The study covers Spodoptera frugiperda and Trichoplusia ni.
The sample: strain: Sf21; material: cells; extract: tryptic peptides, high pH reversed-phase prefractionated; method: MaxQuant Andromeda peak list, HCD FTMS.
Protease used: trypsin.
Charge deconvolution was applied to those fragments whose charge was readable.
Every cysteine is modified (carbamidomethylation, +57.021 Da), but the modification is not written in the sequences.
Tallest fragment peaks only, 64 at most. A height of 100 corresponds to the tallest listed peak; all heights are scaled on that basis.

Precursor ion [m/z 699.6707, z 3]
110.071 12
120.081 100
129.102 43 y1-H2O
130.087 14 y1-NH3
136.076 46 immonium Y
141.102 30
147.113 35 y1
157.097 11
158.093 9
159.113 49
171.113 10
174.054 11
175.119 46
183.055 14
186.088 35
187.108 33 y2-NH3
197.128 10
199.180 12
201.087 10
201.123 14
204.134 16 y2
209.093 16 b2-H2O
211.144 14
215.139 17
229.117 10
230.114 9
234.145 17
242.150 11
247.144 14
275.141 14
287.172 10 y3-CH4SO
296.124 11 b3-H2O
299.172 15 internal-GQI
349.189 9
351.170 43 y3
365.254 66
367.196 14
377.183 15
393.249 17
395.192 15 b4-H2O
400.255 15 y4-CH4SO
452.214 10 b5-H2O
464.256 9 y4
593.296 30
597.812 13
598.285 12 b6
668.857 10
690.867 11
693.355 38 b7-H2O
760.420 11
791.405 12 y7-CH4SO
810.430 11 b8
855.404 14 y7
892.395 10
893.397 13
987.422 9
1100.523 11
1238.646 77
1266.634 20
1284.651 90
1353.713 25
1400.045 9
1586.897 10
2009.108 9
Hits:
1. EPSVGQIVAETMNNYLM(+15.99)GK (prob. 90%)
Chemical formula: C89H145N23O31S2 | Calculated mass: 2095.9918 Da | Explained intensity: 31% | Backbone bonds with an ion: 7 of 18 | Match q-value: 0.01 | Source protein: MKI67 FHA domain-interacting nucleolar phosphoprotein (LOC118268275, A0A9R0EJF3) | Residues: 123-141